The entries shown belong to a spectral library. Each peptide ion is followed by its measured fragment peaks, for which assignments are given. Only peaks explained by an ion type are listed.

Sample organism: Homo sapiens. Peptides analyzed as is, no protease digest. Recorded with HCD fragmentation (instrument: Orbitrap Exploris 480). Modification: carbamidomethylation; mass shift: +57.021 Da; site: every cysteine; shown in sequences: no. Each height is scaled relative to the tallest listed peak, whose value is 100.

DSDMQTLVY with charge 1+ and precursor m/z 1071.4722
'203.066': 12 b(2)
'281.150': 9 y(2)
'314.208': 8 int. TLV
'318.094': 100 b(3)
'325.189': 11 int. QTL-H2O
'334.107': 10 int. SDM
'343.144': 18 int. MQT-H2O
'343.199': 11 int. QTL
'361.156': 13 int. MQT
'375.136': 14 int. DMQ
'421.140': 8 a(4)
'431.122': 5 b(4)-H2O
'442.266': 5 int. QTLV
'449.134': 32 b(4)
'462.165': 13 int. SDMQ
'476.180': 9 int. DMQT
'559.179': 9 b(5)-H2O
'577.191': 19 b(5)
'660.230': 65 b(6)-H2O
'661.208': 13 b(6)-NH3
'678.240': 43 b(6)
'773.315': 33 b(7)-H2O
'774.302': 7 b(7)-NH3
'791.325': 16 b(7)
'872.381': 6 b(8)-H2O
'890.395': 4 b(8)
Probability correct: 0.99

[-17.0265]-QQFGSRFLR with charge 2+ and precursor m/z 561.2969
'112.087': 12 imm R-NH3
'120.081': 100 imm F
'158.093': 13 y(1)-NH3
'175.119': 88 y(1)
'205.096': 4 int. FG
'212.104': 18 a(2)
'223.071': 4 b(2)-NH3
'240.098': 46 b(2)
'271.176': 5 y(2)-NH3
'288.204': 9 y(2)
'359.172': 6 a(3)
'368.216': 5 y(6)(2+)
'370.139': 6 b(3)-NH3
'387.165': 11 b(3)
'433.240': 23 y(7)-NH3(2+)
'435.273': 23 y(3)
'441.749': 8 y(7)(2+)
'444.190': 4 b(4)
'552.288': 34 precursor-H2O(2+)
'574.347': 14 y(4)-NH3
'661.379': 23 y(5)-NH3
'670.294': 5 b(6)-NH3
'687.319': 19 b(6)
'718.400': 71 y(6)-NH3
'806.389': 8 a(7)
'817.371': 4 b(7)-NH3
'834.386': 21 b(7)
'865.468': 39 y(7)-NH3
'919.476': 31 a(8)
'947.472': 29 b(8)
Probability correct: 0.99

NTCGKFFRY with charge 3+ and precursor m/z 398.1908
'112.087': 6 imm R-NH3
'120.081': 83 imm F
'133.043': 12 imm C(cam)
'136.076': 24 imm Y
'182.081': 8 y(1)
'188.103': 9 a(2)
'338.182': 41 y(2)
'380.712': 5 y(5)(2+)
'409.222': 36 y(6)(2+)
'480.723': 14 y(7)-NH3(2+)
'485.253': 70 y(3)
'489.235': 30 y(7)(2+)
'539.762': 10 y(8)(2+)
'632.321': 100 y(4)
'760.418': 12 y(5)
'817.435': 33 y(6)
Probability correct: 0.99